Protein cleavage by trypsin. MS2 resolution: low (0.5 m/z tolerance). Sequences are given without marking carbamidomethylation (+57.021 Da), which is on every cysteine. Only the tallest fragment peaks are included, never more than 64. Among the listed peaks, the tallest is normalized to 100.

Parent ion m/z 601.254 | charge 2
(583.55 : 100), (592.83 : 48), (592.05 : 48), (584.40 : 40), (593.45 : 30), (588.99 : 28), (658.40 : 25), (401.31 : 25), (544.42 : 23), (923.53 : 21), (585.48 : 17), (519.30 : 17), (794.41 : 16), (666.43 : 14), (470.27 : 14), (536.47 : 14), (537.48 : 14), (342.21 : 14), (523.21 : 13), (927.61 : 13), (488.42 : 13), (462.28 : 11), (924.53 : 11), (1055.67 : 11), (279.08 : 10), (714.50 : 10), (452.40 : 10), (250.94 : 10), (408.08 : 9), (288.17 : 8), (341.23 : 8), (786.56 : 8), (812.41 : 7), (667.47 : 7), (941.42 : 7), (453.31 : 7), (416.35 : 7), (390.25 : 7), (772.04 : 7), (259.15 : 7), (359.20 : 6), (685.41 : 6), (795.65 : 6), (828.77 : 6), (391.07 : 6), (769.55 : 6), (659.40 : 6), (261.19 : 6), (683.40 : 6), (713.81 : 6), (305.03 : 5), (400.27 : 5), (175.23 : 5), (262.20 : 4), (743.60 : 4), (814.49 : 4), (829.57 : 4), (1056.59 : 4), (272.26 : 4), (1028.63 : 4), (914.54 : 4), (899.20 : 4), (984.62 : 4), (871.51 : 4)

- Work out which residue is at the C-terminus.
  K (lysine).

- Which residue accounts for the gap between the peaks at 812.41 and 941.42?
  With a residue mass of 129.04, glutamate (E) matches the gap of 129.01.

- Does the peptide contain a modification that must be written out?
  None to report.

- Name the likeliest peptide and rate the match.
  {"DYEQFEENK": "firm"}

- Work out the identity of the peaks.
  519.30: y4; 666.43: y5 +F; 923.53: y7 +EQ; 462.28: y7(2+); 279.08: b2 +DY; 408.08: b3 +E; 536.47: b4 +Q; 683.40: b5 +F; 812.41: b6 +E; 941.42: b7 +E; 1055.67: b8 +N; 794.41: y6 or b6-H2O; 592.05: parent-H2O(2+); 667.47: y5+i; 924.53: y7+i; 1056.59: b8+i